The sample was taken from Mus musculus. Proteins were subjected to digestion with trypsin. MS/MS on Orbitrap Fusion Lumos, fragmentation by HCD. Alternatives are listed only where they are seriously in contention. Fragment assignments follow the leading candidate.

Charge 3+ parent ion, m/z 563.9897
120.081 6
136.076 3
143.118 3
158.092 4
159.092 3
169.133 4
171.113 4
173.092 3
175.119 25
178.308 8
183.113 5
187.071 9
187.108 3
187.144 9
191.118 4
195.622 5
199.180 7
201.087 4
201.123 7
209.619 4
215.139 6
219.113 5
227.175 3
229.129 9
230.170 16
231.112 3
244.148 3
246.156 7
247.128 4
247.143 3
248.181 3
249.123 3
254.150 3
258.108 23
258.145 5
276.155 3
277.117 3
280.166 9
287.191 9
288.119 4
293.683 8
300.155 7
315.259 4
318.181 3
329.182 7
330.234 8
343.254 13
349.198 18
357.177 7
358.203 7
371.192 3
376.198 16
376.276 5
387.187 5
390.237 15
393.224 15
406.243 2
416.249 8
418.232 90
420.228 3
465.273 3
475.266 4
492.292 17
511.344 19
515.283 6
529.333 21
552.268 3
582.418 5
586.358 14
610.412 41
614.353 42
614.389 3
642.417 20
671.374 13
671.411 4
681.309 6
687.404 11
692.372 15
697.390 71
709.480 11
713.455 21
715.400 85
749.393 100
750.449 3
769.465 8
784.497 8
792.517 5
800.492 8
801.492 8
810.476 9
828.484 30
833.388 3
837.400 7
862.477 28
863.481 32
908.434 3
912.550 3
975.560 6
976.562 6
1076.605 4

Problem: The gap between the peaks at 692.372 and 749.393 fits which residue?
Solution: The gap equals 57.021 and corresponds to glycine (G), which has a residue mass of 57.021.

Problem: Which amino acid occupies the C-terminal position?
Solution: R, that is, arginine.

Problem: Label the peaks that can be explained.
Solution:
m/z 175.119: y1 +R
m/z 246.156: y2 +A
m/z 393.224: y3 +F
m/z 492.292: y4 +V
m/z 692.372: y6 +EA
m/z 749.393: y7 +G
m/z 862.477: y8 +I
m/z 975.560: y9 +L
m/z 1076.605: y10 +T
m/z 287.191: b1 +(+229.16)-G
m/z 418.232: b2 +M
m/z 515.283: b3 +P
m/z 614.353: b4 +V
m/z 715.400: b5 +T
m/z 828.484: b6 +L
m/z 158.092: y1-NH3
m/z 229.129: y2-NH3
m/z 376.198: y3-NH3
m/z 475.266: y4-NH3
m/z 697.390: b5-H2O
m/z 810.476: b6-H2O
m/z 390.237: a2
m/z 586.358: a4
m/z 687.404: a5
m/z 800.492: a6
m/z 143.118: internal-IG-CO
m/z 171.113: internal-IG
m/z 173.092: internal-EA-CO
m/z 183.113: internal-VT-H2O
m/z 187.071: internal-GE
m/z 187.144: internal-TL-CO
m/z 191.118: internal-FA-CO
m/z 199.180: internal-LI-CO
m/z 201.087: internal-EA
m/z 201.123: internal-VT
m/z 215.139: internal-TL
m/z 219.113: internal-FA
m/z 227.175: internal-LI
m/z 247.143: internal-VF
m/z 258.108: internal-GEA
m/z 300.155: internal-IGE
m/z 318.181: internal-AVF
m/z 357.177: internal-GEAV
m/z 371.192: internal-IGEA
m/z 120.081: imm(F)
m/z 230.170: cleaved tag
m/z 976.562: y9 M+1

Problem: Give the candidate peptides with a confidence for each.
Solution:
- (+229.16)-GMPVTLIGEAVFAR | near certain

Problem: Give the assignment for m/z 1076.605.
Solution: Peak at m/z 1076.605, assigned y10: the last 10 residues (TLIGEAVFAR), charge 1+.

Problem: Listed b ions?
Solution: b1, b2, b3, b4, b5 and b6.